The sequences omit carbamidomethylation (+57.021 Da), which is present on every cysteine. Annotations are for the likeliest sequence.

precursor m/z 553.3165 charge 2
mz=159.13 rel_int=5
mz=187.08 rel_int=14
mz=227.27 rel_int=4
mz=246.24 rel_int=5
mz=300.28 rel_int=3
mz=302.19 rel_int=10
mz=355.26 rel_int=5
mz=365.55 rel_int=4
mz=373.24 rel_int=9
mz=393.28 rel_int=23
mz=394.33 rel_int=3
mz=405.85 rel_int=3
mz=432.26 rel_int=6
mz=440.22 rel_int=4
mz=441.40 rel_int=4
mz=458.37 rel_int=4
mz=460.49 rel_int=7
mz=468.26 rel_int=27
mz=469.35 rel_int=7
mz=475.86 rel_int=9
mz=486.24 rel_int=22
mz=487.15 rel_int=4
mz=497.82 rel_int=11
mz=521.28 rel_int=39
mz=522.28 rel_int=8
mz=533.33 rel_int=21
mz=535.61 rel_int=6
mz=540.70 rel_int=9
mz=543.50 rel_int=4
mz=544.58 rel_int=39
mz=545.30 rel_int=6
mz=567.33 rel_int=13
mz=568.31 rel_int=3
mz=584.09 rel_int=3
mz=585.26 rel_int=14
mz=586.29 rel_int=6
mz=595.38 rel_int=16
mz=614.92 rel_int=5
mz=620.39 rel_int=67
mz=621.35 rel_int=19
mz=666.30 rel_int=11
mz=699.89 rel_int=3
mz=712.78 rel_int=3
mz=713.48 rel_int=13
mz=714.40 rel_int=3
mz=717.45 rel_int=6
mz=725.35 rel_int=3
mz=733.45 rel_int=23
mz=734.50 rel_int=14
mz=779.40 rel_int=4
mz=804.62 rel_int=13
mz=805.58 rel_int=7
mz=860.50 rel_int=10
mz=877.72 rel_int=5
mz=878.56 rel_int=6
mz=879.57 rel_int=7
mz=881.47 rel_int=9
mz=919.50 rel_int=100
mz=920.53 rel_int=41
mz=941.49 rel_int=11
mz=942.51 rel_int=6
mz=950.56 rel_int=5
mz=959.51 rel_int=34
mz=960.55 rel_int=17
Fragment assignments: 246.24 -> y2 +VK, 393.28 -> y3 +F, 521.28 -> y4 +Q, 620.39 -> y5 +V, 733.45 -> y6 +L, 804.62 -> y7 +A, 919.50 -> y8 +D, 187.08 -> b2 +SV, 302.19 -> b3 +D, 373.24 -> b4 +A, 486.24 -> b5 +L, 585.26 -> b6 +V, 713.48 -> b7 +Q, 860.50 -> b8 +F, 959.51 -> b9 +V, 355.26 -> b4-H2O, 468.26 -> b5-H2O, 567.33 -> b6-H2O, 941.49 -> b9-H2O, 159.13 -> a2, 544.58 -> parent-H2O^2, 394.33 -> y3 isotope, 469.35 -> b5-H2O isotope, 487.15 -> b5 isotope, 522.28 -> y4 isotope, 568.31 -> b6-H2O isotope, 586.29 -> b6 isotope, 621.35 -> y5 isotope, 714.40 -> b7 isotope, 734.50 -> y6 isotope, 805.58 -> y7 isotope, 920.53 -> y8 isotope, 960.55 -> b9 isotope
First choice: SVDALVQFVK
Chance of being right: 99%
Molecular formula: C51H84N12O15
Monoisotopic mass: 1104.6179 Da
Cleavages seen: 8 of 9
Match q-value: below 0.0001

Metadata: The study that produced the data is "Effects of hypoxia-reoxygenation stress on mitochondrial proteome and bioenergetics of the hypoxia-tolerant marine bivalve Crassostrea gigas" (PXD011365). The sample was prepared from Magallana gigas. Sample conditions: material: gill mitochondria; extract: phosphoprotein-enriched mitochondrial proteins. The digestion used trypsin. Fragments were measured at unit resolution, so match them within 0.5 m/z.